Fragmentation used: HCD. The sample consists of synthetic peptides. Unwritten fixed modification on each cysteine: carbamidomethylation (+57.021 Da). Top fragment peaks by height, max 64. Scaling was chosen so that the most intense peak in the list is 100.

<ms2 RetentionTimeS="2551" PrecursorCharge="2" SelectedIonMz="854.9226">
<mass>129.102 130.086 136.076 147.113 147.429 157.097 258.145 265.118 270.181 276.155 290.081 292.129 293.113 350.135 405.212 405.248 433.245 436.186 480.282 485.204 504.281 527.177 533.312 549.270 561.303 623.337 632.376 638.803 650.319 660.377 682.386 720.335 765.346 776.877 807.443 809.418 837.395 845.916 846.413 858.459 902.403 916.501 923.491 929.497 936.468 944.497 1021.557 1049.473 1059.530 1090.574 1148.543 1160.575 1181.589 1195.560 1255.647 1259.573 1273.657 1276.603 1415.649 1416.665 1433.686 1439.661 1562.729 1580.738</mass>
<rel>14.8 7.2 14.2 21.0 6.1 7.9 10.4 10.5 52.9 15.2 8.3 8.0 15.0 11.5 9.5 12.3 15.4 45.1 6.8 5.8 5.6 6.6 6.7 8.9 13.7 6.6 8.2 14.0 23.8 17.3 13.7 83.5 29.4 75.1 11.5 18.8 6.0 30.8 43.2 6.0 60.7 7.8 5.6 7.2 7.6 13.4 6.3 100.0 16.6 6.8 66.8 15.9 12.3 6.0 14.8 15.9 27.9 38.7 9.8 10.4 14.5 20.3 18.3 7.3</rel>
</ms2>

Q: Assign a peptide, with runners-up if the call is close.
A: GVLYQVFHDTICEK [secure]

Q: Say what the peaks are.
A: 147.113 is y1; 276.155 is y2; 436.186 is y3; 549.270 is y4; 650.319 is y5; 765.346 is y6; 902.403 is y7; 1049.473 is y8; 1148.543 is y9; 1276.603 is y10; 638.803 is y10++; 1439.661 is y11; 720.335 is y11++; 776.877 is y12++; 157.097 is b2; 270.181 is b3; 433.245 is b4; 561.303 is b5; 660.377 is b6; 807.443 is b7; 944.497 is b8; 1059.530 is b9; 1160.575 is b10; 1273.657 is b11; 1433.686 is b12; 1562.729 is b13; 130.086 is y1-NH3; 258.145 is y2-H2O; 1259.573 is y10-NH3; 1255.647 is b11-H2O; 1416.665 is b12-NH3; 129.102 is a2; 405.248 is a4; 533.312 is a5; 632.376 is a6; 916.501 is a8; 845.916 is precursor-H2O++; 846.413 is precursor-NH3++; 290.081 is int(CE); 292.129 is int(YQ); 405.212 is int(LYQ); 504.281 is int(VLYQ); 136.076 is immonium Y

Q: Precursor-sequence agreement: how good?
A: The mass error is +0.9 ppm, as the calculated m/z is 854.9218.

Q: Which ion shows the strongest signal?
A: m/z 1049.473: y8, the last 8 residues (FHDTICEK), charge 1+.

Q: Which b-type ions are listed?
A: b2, b3, b4, b5, b6, b7, b8, b9, b10, b11, b12 and b13.

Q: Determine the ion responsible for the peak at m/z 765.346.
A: m/z 765.346 is labelled y6, which refers to the last 6 residues (DTICEK), charge 1+.